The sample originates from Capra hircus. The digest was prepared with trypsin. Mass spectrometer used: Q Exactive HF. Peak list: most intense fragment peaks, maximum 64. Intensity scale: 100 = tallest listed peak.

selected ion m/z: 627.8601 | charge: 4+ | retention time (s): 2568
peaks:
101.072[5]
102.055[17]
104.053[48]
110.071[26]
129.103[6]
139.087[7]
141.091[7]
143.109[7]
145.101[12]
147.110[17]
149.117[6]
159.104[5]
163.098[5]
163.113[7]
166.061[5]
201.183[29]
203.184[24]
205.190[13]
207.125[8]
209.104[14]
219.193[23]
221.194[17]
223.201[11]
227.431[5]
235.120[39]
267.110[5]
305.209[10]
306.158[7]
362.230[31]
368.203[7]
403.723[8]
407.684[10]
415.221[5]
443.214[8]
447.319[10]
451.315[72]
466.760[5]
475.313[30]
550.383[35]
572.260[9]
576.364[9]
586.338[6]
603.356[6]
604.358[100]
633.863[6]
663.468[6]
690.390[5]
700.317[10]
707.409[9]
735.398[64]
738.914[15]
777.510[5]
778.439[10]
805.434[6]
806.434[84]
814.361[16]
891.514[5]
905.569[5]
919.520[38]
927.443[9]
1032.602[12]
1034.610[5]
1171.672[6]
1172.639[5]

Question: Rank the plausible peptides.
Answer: (+304.21)-GLEMALLPHAHEQNLVK(+304.21), probability 99%

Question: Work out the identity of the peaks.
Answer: 101.072 imm Q, 102.055 imm E, 104.053 imm M, 110.071 imm H, 207.125 int(PH-CO), 209.104 int(HA), 235.120 int(PH), 305.209 intact tag, 362.230 b1, 443.214 int(PHAH), 447.319 a2, 451.315 y1, 475.313 b2, 550.383 y2, 576.364 a3, 586.338 y7 2+, 604.358 b3, 633.863 b9 2+, 663.468 y3, 690.390 y9 2+, 700.317 int(PHAHEQ), 735.398 b4, 738.914 y10 2+, 777.510 y4, 778.439 a5, 806.434 b5, 905.569 y5, 919.520 b6, 1032.602 b7, 1034.610 y6, 1171.672 y7

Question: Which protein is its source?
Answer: Conserved oligomeric Golgi complex subunit 7 (COG7, A0A452FES9), residues 327 to 343.

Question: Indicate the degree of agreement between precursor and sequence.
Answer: The error is -1.2 ppm relative to the theoretical m/z of 627.8609.

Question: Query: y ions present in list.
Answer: y1, y2, y3, y4, y5, y6, y7, y9 and y10.

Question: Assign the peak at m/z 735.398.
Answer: The signal at m/z 735.398 is annotated b4: the first 4 residues (GLEM), charge 1+.